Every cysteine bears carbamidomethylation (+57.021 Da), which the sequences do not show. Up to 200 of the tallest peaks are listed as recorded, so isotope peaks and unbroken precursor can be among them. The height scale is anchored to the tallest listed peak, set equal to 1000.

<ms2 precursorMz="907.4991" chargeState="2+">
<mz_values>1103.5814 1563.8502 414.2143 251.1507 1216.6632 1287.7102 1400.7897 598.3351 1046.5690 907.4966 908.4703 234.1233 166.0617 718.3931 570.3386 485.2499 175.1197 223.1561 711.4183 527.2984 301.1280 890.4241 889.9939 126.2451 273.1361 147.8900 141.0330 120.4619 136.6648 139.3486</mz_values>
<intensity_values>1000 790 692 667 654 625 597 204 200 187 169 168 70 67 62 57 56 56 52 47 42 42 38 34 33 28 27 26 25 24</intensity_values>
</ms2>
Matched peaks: 175.1197 is y1 +R | 1046.5690 is y11 | 1103.5814 is y12 +G | 1216.6632 is y13 +L | 1287.7102 is y14 +A | 1400.7897 is y15 +L | 1563.8502 is y16 +Y | 251.1507 is b2 +LH | 414.2143 is b3 +Y | 527.2984 is b4 +L | 598.3351 is b5 +A | 711.4183 is b6 +L | 223.1561 is a2 | 570.3386 is a5 | 907.4966 is parent(2+) | 273.1361 is internal-HY-CO | 301.1280 is internal-HY | 485.2499 is internal-HYLA
Peptide candidates:
- LHYLALGGTAVGTGLNTR [90%]
Chemical formula: C80H132N24O24
Calculated mass: 1812.9846 Da
Explained intensity: 89%
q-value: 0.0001
Neutral mass: 1812.984 Da

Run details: The study covers Spodoptera frugiperda and Trichoplusia ni. The protease here was trypsin. The software merged each recognised isotope cluster into one peak at charge 1.